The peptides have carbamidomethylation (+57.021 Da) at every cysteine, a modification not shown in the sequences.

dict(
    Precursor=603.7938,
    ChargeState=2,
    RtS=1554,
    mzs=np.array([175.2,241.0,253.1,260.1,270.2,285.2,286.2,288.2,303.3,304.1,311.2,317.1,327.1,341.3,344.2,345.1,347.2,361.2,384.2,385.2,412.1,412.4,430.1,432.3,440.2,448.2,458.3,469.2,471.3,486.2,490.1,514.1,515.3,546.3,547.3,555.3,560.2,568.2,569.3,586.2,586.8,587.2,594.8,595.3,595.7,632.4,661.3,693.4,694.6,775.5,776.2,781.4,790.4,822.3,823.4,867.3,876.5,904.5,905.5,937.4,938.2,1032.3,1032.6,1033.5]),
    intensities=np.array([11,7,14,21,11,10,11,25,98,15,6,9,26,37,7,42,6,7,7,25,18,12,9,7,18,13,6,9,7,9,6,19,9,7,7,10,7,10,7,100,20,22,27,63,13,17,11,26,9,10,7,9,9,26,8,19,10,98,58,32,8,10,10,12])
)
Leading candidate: IRDEFNEQR
How sure: 0.99
Modifications: none | Chemical formula: C50H79N17O18 | Calculated mass: 1205.5789 Da | Precursor mass error: -4.8 ppm | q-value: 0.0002 | Protein match: Centrosomal protein of 162 kDa (AB1Y20_020749, A0AB34JYA7) | Position in protein: 258-266 | Protein's organism: Prymnesium parvum | Stretches of unproven order: none
Assigned peaks:
m/z 303.3: y2+
m/z 904.5: b7+
m/z 905.5: b7+ iso1
m/z 937.4: y7+
m/z 594.8: precursor-H2O++
m/z 693.4: y5+
m/z 822.3: y6+
m/z 385.2: b3+
m/z 514.1: b4+
m/z 253.1: b2-NH3+
m/z 661.3: b5+
m/z 286.2: y2-NH3+
m/z 270.2: b2+
m/z 175.2: y1+
m/z 775.5: b6+
m/z 285.2: y2-H2O+
m/z 1032.3: b8+
m/z 486.2: a4+
m/z 469.2: y7++
m/z 823.4: y6+ iso1
m/z 547.3: y8++
m/z 432.3: y3+
m/z 546.3: y4+
m/z 347.2: y5++

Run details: Material from Prymnesium parvum was analysed. Experimental condition: strain: 12B1; material: lyophilized cell pellet; extract: tryptic peptides (urea/SDS lysate). Proteolytic enzyme: trypsin. Tandem mass spectra were obtained on Orbitrap Fusion by means of CID fragmentation. The fragment scans are low resolution (about ±0.5 m/z).